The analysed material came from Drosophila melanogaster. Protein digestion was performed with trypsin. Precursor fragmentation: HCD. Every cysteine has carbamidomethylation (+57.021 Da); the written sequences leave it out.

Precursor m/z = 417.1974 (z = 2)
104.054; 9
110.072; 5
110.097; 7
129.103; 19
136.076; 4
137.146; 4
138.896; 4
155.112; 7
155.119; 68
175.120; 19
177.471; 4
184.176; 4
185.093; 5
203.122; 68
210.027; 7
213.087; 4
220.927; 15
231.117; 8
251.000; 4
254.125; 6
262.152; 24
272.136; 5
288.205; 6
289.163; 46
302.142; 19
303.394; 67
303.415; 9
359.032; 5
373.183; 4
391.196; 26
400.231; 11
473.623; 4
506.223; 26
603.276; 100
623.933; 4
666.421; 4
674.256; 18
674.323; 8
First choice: VMPDESR
Certainty: firm, 99%
Also possible: none
Precursor error: +6.4 ppm
Bond coverage: 5 of 6
Labelled peaks:
104.05  M immonium
175.12  y_1
185.09  internal PD-CO
203.12  a_2
213.09  internal PD
231.12  b_2
262.15  y_2
302.14  y_5 2+
373.18  y_3-H2O
391.20  y_3
506.22  y_4
603.28  y_5